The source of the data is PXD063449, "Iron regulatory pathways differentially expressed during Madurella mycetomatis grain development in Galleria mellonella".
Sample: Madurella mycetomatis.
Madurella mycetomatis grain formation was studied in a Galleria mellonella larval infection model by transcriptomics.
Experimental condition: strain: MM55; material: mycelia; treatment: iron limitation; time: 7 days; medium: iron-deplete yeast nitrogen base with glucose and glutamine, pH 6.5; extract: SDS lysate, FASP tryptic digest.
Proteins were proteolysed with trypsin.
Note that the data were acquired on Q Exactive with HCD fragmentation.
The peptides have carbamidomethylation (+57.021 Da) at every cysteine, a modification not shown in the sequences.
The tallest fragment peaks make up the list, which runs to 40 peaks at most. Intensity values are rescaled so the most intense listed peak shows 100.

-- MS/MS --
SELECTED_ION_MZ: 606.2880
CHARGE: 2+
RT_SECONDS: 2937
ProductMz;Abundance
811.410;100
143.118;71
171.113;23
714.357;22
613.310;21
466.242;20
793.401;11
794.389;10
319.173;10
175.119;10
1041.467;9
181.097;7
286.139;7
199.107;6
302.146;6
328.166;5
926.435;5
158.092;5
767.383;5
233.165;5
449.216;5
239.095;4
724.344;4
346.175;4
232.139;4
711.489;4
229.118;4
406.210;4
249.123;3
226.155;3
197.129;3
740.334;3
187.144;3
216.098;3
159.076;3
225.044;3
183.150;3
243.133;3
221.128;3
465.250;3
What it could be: {"GIDDPTFFSGR": 0.99}
Chemical formula: C54H78N14O18
Precursor error: -0.3 ppm
Bond coverage: 9 of 10
Organism: Madurella mycetomatis
Specificity: one end was not made by the enzyme
Peak identities:
ion	m/z
a2	143.118
y1-17	158.092
b2	171.113
y1	175.119
internal PT-18	181.097
internal PT	199.107
internal TF-28	221.128
internal ID	229.118
y2	232.139
internal TF	249.123
b3	286.139
y3-17	302.146
y3	319.173
internal PTF-18	328.166
internal PTF	346.175
y7^2	406.210
y4-17	449.216
y4	466.242
y5	613.310
y6	714.357
y7-18	793.401
y7-17	794.389
y7	811.410
y8	926.435
y9	1041.467